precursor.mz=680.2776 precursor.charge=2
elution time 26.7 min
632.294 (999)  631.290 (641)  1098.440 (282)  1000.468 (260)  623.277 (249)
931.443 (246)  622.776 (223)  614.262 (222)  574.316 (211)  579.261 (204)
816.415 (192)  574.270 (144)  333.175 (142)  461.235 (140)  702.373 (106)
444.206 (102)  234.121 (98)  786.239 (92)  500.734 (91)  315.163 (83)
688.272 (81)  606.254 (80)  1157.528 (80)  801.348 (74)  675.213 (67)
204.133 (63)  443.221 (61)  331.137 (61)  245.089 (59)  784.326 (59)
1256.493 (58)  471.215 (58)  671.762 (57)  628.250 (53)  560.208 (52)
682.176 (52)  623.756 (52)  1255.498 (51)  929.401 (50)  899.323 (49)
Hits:
#1 NFS[Phospho]DNQLQEGK	0.99
Chemical formula: C53H83N16O24P | Theoretical neutral mass: 1358.5504 Da | Precursor mass error: -7.1 ppm | Matched intensity: 57% | Cleavages seen: 8 of 10 | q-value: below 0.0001 | Organism: Homo sapiens | Neutral mass: 1358.541 Da
Peak labels:
- y2, 204.133
- y3, 333.175
- y4, 461.235
- y5, 574.316
- y6, 702.373
- y7, 816.415
- y8, 931.443
- y9, 1098.440
- b6, 786.239
- b7, 899.323
- y3-H2O, 315.163
- y4-H2O, 443.221
- y4-NH3, 444.206
- y9-H3PO4, 1000.468
- y9-H3PO4^2, 500.734
- y10-H3PO4^2, 574.270
- b2-NH3, 245.089
- b3-H3PO4, 331.137
- b5-H3PO4, 560.208
- b7-H3PO4, 801.348
- b8-H3PO4, 929.401
- a2, 234.121
- prec-H3PO4^2, 631.290
- prec-NH3^2, 671.762
- internal DNQL, 471.215

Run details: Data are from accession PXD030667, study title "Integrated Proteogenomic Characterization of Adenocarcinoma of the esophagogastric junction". The origin of the sample is Homo sapiens. Cleavage enzyme: trypsin. Note that the instrument was autoflex.